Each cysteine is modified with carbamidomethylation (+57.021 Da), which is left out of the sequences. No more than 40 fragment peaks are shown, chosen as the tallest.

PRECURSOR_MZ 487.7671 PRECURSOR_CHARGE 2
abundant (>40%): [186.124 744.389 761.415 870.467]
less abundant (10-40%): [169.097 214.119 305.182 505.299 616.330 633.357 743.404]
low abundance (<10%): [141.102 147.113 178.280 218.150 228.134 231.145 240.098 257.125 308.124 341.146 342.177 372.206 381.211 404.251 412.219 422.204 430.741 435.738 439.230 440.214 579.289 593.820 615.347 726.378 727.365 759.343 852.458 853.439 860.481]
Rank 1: NVQQTVSAK
Match probability: 0.99
Calculated mass: 973.5193 Da | Precursor mass error: +0.4 ppm | Intensity explained: 76% | Cleavages seen: 8 of 8 | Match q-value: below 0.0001 | From protein: Mediator of RNA polymerase II transcription subunit 6 (MED6, O75586) | Organism: Homo sapiens
Assigned peaks: 147.113 [y1+], 186.124 [a2+], 214.119 [b2+], 218.150 [y2+], 228.134 [internal VQ], 257.125 [internal QQ], 305.182 [y3+], 342.177 [b3+], 372.206 [y7-H2O++], 381.211 [y7++], 404.251 [y4+], 430.741 [y8++], 505.299 [y5+], 615.347 [y6-H2O+], 616.330 [y6-NH3+], 633.357 [y6+], 743.404 [y7-H2O+], 744.389 [y7-NH3+], 761.415 [y7+], 860.481 [y8+]

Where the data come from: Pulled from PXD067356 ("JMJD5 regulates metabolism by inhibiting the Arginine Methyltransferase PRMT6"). Species in the dataset: Homo sapiens and Mus musculus. The sample: genotype: JMJD5 wild type. The protease here was trypsin. Peptides were fragmented with HCD and the spectra were recorded on Orbitrap Fusion Lumos.